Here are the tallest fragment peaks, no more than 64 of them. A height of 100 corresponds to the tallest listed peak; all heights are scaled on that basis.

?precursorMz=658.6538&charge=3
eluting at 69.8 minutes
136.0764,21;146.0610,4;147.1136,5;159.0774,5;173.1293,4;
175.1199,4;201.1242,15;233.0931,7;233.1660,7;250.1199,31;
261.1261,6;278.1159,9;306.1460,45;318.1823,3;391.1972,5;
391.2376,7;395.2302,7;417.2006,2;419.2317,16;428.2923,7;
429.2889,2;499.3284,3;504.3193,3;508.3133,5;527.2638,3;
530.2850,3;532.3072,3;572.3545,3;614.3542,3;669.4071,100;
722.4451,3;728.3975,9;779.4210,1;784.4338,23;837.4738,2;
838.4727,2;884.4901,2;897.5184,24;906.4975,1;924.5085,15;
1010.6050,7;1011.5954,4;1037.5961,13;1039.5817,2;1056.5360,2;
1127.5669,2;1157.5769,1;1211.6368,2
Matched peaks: 147.11 y1+, 428.29 y4+, 499.33 y5+, 614.35 y6+, 728.40 y7+, 884.49 y9+, 1056.54 y11+, 1157.58 y12+, 201.12 a2+
Possible sequences:
1. DLGETVAMTGDGVNDAPALK (90%)
Mods: none | Elemental formula: C82H136N22O32S | Precursor mass error: -0.8 ppm | Matched intensity: 10% | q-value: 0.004 | Observed mass: 1972.940 Da | Order taken from the database: D1-M8, G10-D11, G12-V13, P17-L19

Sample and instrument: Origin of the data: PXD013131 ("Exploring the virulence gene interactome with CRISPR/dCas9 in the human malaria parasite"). The sample under study is from Plasmodium falciparum 3D7. Digested with trypsin. Spectra were recorded on Q Exactive HF-X using HCD fragmentation.